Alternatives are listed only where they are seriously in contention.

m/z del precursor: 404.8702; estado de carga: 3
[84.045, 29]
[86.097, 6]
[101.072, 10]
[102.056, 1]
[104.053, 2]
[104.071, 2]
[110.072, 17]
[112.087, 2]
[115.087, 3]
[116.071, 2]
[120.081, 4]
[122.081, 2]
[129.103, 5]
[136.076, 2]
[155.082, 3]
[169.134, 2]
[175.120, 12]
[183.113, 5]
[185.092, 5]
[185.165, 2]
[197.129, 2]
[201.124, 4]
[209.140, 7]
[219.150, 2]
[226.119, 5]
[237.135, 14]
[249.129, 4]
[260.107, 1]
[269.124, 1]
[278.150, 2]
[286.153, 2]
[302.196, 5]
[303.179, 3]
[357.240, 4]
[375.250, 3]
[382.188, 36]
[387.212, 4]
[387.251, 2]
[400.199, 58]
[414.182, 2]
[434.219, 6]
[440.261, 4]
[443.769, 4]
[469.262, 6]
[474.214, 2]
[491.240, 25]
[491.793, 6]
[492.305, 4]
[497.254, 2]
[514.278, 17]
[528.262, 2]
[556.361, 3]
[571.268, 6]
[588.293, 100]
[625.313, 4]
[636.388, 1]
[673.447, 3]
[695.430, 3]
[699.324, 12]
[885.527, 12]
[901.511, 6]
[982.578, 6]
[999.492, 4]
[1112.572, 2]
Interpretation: HVYPQPGMQR
Estimated confidence: very high
Modifications: none; Elemental formula: C53H81N17O14S; Theoretical neutral mass: 1211.5870 Da; Precursor error: +1.5 ppm; Share of listed intensity explained: 71%; Bond coverage: 8 of 9; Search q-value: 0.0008; Protein match: BAG family molecular chaperone regulator 3 (BAG3, O95817); Protein's organism: Homo sapiens; Observed mass: 1211.589 Da
Explained peaks: {"84.045": "imm(Q-NH3)", "101.072": "imm(Q)", "104.053": "imm(M)", "110.072": "imm(H)", "112.087": "imm(R-NH3)", "136.076": "imm(Y)", "155.082": "int. PG", "175.120": "y1", "209.140": "a2", "226.119": "int. PQ", "237.135": "b2", "249.129": "b4 2+", "260.107": "int. MQ", "286.153": "y2-NH3", "303.179": "y2", "382.188": "b3-H2O", "400.199": "b3", "414.182": "int. QPGM", "434.219": "y3", "474.214": "y4-NH3", "491.240": "y4", "497.254": "b4", "571.268": "y5-NH3", "588.293": "y5", "625.313": "b5", "699.324": "y6-NH3"}

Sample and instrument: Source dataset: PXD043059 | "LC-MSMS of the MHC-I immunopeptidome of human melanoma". Organism: Homo sapiens. Conditions of this sample: extract: MHC class I immunoprecipitated peptides. No protease was used to prepare these peptides. The mass spectrometer was orbitrap.